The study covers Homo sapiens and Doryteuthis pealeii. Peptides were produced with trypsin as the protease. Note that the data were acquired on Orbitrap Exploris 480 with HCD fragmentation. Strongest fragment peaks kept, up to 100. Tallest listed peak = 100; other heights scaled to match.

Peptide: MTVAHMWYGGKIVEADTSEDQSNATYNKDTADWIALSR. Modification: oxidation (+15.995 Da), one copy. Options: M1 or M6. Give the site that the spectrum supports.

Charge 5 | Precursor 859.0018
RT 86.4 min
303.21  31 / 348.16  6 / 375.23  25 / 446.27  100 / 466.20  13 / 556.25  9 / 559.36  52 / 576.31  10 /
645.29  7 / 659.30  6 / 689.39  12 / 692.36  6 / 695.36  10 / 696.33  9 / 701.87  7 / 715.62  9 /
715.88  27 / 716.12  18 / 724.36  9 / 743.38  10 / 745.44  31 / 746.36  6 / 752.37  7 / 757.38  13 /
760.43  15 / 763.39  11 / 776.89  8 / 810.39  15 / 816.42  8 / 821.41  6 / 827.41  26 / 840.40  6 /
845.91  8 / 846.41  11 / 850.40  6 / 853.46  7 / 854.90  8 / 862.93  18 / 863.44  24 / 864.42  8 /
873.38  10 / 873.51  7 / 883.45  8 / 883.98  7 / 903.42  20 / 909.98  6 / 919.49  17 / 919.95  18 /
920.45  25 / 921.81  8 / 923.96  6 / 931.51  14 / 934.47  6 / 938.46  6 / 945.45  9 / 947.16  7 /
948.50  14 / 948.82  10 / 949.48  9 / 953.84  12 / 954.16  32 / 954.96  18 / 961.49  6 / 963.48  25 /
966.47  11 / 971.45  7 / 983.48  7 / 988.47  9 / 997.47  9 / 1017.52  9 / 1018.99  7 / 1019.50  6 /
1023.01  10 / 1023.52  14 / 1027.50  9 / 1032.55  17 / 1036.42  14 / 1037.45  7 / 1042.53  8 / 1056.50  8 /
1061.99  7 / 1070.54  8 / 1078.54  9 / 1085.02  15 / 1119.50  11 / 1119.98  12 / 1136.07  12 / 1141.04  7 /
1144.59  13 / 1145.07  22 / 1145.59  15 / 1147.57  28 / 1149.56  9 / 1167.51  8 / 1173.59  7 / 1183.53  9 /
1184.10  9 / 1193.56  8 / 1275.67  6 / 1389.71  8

The location is M1: M[Oxidation]TVAHMWYGGKIVEADTSEDQSNATYNKDTADWIALSR. The signal assigned to b(3) at 348.16 and b(5) at 556.25 is compatible with M1 and not with M6.

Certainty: strong, 85%
Not ruled out: MTVAHM[Oxidation]WYGGKIVEADTSEDQSNATYNKDTADWIALSR (very weak, 10%)
Explained peaks under the best match: b(3) 348.16, y(3) 375.23, y(4) 446.27, b(5) 556.25, y(5) 559.36, y(12)²⁺ 695.36, b(12)²⁺ 696.33, y(6) 745.44, y(13)²⁺ 776.89, b(14)²⁺ 810.39, y(14)²⁺ 827.41, b(15)²⁺ 845.91, b(15)²⁺+i 846.41, y(15)²⁺ 862.93, y(15)²⁺+i 863.44, b(7) 873.38, b(16)²⁺ 903.42, y(16)²⁺ 919.95, y(16)²⁺+i 920.45, y(8) 931.51, y(17)-NH3²⁺ 954.96, y(17)²⁺ 963.48, b(18)-H2O²⁺ 988.47, b(18)²⁺ 997.47, y(18)-NH3²⁺ 1018.99, y(18)²⁺ 1027.50, y(9) 1032.55, b(8) 1036.42, b(19)²⁺ 1061.99, y(19)²⁺ 1085.02, b(20)²⁺ 1119.50, y(20)-NH3²⁺ 1141.04, y(10) 1147.57, b(21)²⁺ 1183.53, y(11) 1275.67, y(12) 1389.71